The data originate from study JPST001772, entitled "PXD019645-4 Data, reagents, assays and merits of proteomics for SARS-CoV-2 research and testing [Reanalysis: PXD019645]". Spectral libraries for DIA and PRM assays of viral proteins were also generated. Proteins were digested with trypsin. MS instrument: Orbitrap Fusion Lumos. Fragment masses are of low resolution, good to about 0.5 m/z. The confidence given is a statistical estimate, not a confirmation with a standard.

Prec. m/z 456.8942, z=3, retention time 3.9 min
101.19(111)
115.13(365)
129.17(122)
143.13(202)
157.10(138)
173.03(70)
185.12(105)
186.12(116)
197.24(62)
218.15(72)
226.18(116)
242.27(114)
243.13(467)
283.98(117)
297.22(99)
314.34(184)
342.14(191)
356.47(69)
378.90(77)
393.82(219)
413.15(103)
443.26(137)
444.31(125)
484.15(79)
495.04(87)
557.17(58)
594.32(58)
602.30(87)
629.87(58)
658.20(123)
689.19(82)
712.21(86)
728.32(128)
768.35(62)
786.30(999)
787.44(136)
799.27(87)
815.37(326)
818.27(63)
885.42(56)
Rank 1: AAVGGQVPSAC[Carbamidomethyl]SHK
Assignment confidence: near certain, 99%
Other contenders: -
Molecular formula: C56H93N19O19S | Bond coverage: 8 of 13 | Neutral mass: 1367.661 Da | Order not fixed by the main ion series: G4-Q6, A10-C11, H13-K14
Annotated peaks: 283.98 = y2, 186.12 = y3++, 602.30 = y5, 689.19 = y6, 786.30 = y7, 393.82 = y7++, 885.42 = y8, 443.26 = y8++, 143.13 = b2, 242.27 = b3, 484.15 = b6, 243.13 = b6++, 129.17 = y1-H2O, 768.35 = y7-H2O, 115.13 = a2, 787.44 = y7 isotope